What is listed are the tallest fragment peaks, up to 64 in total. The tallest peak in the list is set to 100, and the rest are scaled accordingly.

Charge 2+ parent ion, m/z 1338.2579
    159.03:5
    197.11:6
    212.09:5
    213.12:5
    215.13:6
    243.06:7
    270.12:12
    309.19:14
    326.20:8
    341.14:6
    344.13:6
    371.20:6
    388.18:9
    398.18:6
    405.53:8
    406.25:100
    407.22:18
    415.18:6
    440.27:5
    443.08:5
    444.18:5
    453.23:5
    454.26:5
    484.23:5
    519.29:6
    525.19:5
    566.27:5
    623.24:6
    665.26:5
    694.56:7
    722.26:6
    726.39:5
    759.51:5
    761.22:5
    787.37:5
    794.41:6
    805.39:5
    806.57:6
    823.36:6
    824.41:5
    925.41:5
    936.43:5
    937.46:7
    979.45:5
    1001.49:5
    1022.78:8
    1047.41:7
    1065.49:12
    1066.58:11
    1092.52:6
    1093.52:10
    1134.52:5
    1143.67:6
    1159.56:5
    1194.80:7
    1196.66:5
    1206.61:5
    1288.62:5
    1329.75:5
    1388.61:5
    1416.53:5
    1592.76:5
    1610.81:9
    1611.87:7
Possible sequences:
* LTEVK[Label:13C(6)15N(2)]DELEPLLELVEQGIIPPGK[Label:13C(6)15N(2)], near certain, 99%
Mods: a heavy SILAC label on K5 and a heavy SILAC label on K24
Elemental formula: C109[13C]12H203N23[15N]4O39
Monoisotopic mass: 2674.5015 Da
Mass error: -0.1 ppm
Explained intensity: 51%
Cleavages seen: 12 of 23
Species: Homo sapiens
Precursor neutral mass: 2674.501 Da
What each peak is: 197.11 -> b2-H2O | 212.09 -> y2 | 215.13 -> b2 | 309.19 -> y3 | 326.20 -> b3-H2O | 344.13 -> b3 | 388.18 -> y4-H2O | 406.25 -> y4 | 407.22 -> y4 M+1 | 415.18 -> a4 | 443.08 -> b4 | 519.29 -> y5 | 805.39 -> b7-H2O | 823.36 -> b7 | 936.43 -> b8 | 1022.78 -> b18^2+ | 1047.41 -> b9-H2O | 1065.49 -> b9 | 1134.52 -> a10 | 1388.61 -> b12 | 1610.81 -> y15 | 1611.87 -> y15 M+1

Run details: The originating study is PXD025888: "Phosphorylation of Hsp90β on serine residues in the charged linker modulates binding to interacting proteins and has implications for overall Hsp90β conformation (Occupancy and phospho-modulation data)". Material from Homo sapiens was analysed. Mass spectrometer: Orbitrap Fusion. Low-resolution MS/MS; allow 0.5 m/z on fragment masses.